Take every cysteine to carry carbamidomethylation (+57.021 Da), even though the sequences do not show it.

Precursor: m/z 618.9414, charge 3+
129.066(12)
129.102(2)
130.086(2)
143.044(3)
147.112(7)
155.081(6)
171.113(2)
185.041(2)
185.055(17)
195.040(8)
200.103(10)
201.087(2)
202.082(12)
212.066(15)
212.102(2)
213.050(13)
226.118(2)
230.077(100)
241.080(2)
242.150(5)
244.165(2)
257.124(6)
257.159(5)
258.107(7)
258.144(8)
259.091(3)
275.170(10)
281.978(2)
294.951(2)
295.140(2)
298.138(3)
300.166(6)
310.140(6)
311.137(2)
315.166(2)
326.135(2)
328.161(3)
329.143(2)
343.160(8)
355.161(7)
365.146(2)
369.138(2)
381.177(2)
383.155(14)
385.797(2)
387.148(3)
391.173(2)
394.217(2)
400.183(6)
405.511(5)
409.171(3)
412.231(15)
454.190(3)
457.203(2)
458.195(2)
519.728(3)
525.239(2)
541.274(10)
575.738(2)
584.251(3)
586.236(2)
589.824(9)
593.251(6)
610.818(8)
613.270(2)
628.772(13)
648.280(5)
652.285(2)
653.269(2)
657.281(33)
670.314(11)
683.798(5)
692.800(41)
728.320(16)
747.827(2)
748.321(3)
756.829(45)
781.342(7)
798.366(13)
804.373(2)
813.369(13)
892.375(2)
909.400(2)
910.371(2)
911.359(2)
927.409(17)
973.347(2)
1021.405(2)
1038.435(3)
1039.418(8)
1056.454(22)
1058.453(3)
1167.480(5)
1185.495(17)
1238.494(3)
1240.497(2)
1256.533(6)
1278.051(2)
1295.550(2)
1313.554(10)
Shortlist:
1. DNLGAAGAEEEQEEHQK, 99%
Modifications: none; Elemental formula: C74H115N23O33; Mass error: -0.2 ppm; Share of listed intensity explained: 82%; Taxon: Homo sapiens; Observed mass: 1853.802 Da; Order not shown by the fragments: D1-N2
Peaks accounted for:
  129.07 int(GA)
  129.10 y1-H2O+
  130.09 y1-NH3+
  147.11 y1+
  171.11 int(LG)
  200.10 int(GAA)
  201.09 int(AE)
  202.08 a2+
  212.07 b2-H2O+
  213.05 b2-NH3+
  230.08 b2+
  241.08 int(EE-H2O)
  242.15 int(LGA)
  257.12 int(GAAG)
  257.16 y2-H2O+
  258.11 int(EQ)
  258.14 y2-NH3+
  259.09 int(EE)
  275.17 y2+
  315.17 a3+
  326.14 b3-NH3+
  329.14 int(AGAE)
  343.16 b3+
  369.14 int(EEQ-H2O)
  383.16 b4-NH3+
  387.15 int(EEQ)
  391.17 y6-NH3++
  394.22 y3-H2O+
  400.18 b4+
  412.23 y3+
  454.19 b5-NH3+
  519.73 y8-H2O++
  541.27 y4+
  584.25 y9-H2O++
  593.25 y9++
  613.27 precursor-NH3+++
  628.77 y10++
  648.28 y11-H2O++
  657.28 y11++
  670.31 b8+
  683.80 y12-H2O++
  692.80 y12++
  728.32 y13++
  747.83 y14-H2O++
  748.32 y14-NH3++
  756.83 y14++
  781.34 b9-H2O+
  798.37 y6+
  804.37 y15-H2O++
  813.37 y15++
  909.40 y7-H2O+
  927.41 y7+
  1038.44 y8-H2O+
  1039.42 b11-H2O+
  1056.45 y8+
  1167.48 b12-H2O+
  1185.50 b12+
  1256.53 y10+
  1295.55 y11-H2O+
  1313.55 y11+

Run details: The specimen is from Homo sapiens. Fragmentation technique: HCD.